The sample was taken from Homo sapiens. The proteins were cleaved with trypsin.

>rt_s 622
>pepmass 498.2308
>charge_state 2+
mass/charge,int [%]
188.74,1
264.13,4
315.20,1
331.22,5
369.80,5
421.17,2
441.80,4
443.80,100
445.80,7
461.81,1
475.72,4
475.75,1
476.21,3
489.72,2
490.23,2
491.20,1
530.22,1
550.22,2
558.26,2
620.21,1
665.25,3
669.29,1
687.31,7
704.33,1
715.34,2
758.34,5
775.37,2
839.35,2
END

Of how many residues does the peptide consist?
7 amino acid residues.

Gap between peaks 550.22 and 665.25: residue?
The step is 115.03; aspartate (D) has residue mass 115.03 and matches it.

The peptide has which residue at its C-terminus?
R, that is, arginine.

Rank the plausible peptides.
[+57.0215]-YAEEDRR
How sure: 90%

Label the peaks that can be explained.
331.22 [y2], 704.33 [y5], 775.37 [y6], 421.17 [b3], 550.22 [b4], 665.25 [b5], 558.26 [y4-NH3], 687.31 [y5-NH3], 758.34 [y6-NH3], 264.13 [a2], 489.72 [parent-NH3++], 530.22 [int. EEDR]

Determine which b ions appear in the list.
b3, b4 and b5.

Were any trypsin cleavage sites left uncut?
Uncut after R6; total 1.

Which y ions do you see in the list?
y2, y5 and y6.

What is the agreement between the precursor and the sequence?
The deviation from the calculated m/z of 498.2307 is +0.2 ppm.